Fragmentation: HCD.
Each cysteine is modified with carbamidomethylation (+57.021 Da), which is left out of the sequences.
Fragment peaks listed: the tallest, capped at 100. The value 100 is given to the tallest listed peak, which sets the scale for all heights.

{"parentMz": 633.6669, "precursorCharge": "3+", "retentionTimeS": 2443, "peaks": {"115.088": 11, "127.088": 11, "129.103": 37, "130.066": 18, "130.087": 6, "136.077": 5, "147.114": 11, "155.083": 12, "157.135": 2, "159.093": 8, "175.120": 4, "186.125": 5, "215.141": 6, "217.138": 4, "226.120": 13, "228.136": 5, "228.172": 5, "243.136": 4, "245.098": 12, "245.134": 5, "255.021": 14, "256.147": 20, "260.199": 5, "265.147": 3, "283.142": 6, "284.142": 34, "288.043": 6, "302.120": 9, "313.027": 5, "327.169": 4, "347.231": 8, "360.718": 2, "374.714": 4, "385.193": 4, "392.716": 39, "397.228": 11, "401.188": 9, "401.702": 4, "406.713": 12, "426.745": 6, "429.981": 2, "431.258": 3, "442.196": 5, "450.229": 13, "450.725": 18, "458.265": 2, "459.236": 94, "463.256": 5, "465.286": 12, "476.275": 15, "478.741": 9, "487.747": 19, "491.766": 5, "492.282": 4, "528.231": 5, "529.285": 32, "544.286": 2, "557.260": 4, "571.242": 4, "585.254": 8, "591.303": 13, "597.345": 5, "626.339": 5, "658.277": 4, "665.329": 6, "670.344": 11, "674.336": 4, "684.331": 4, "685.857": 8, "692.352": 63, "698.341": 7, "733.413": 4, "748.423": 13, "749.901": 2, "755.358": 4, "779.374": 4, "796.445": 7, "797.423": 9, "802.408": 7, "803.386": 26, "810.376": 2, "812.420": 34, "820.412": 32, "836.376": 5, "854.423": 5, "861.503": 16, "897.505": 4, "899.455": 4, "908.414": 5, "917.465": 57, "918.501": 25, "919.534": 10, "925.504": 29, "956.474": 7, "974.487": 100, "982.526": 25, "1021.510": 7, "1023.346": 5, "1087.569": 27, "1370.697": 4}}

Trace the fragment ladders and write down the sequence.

Precursor: m/z 633.6669; charge: 3+; neutral mass: 1897.979 Da.

In the y series, reading runs from the C-terminus and begins at water plus a proton (19.018):
y1 147.114: +128.096 = K
y2 260.199: +113.085 = L/I
y3 347.231: +87.032 = S
y4 476.275: +129.044 = E
y5 591.303: +115.028 = D
y6 692.352: +101.049 = T
y7 820.412: +128.060 = Q
y8 917.465: +97.053 = P
y9 974.487: +57.022 = G
y10 1087.569: +113.082 = L/I
y12 1370.697: +283.128 = a gap consistent with P + W
Last y -> MH+ (whole peptide): 528.29 = a gap of unknown composition

b ions, from the N-terminus, starting at a proton (1.007):
b2 228.172: +227.165 = a gap consistent with K + V
b(n) 529.285: +301.113 = a gap consistent with D + W
b(n) 626.339: +97.054 = P
b(n) 812.420: +186.081 = W
b(n) 925.504: +113.084 = L/I
b(n) 982.526: +57.022 = G

Combined: [227.165 Da][301.113 Da]PWLGPQTDESLK. These steps give only the mass of each gap. Mass does not tell L from I, so L stands for either.

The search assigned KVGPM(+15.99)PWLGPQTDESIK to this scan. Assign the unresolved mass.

Gap 227.165 -> KV (227.163)
Gap 301.113 -> GPM(+15.99) (301.110)
Its calculated mass is 1897.961 Da, and the precursor gives 1897.979.

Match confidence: confident
Labelled peaks: 127.088: int(GP-CO) | 129.103: y1-H2O | 130.087: y1-NH3 | 147.114: y1 | 155.083: int(GP) | 159.093: immonium W | 226.120: int(PQ) | 228.172: b2 | 245.098: int(PM(+15.99)) | 256.147: int(PW-CO) | 260.199: y2 | 265.147: b5^2 | 283.142: int(GPQ) | 284.142: int(PW) | 302.120: int(GPM(+15.99)) | 327.169: int(PQT) | 347.231: y3 | 397.228: int(PWL) | 401.188: int(VGPM(+15.99)) | 401.702: y7-H2O^2 | 406.713: b7^2 | 442.196: int(PQTD) | 450.229: y8-H2O^2 | 450.725: y8-NH3^2 | 458.265: y4-H2O | 459.236: y8^2 | 463.256: b8^2 | 465.286: b5-CH4SO | 476.275: y4 | 478.741: y9-H2O^2 | 487.747: y9^2 | 491.766: b9^2 | 528.231: int(PM(+15.99)PW) | 529.285: b5 | 544.286: y10^2 | 571.242: int(PQTDE) | 591.303: y5 | 626.339: b6 | 658.277: int(PQTDES) | 674.336: y6-H2O | 685.857: y12^2 | 692.352: y6 | 698.341: int(PM(+15.99)PWLG) | 748.423: b7-CH4SO | 802.408: y7-H2O | 803.386: y7-NH3 | 812.420: b7 | 820.412: y7 | 861.503: b8-CH4SO | 897.505: a8 | 899.455: y8-H2O | 917.465: y8 | 925.504: b8 | 956.474: y9-H2O | 974.487: y9 | 982.526: b9 | 1087.569: y10 | 1370.697: y12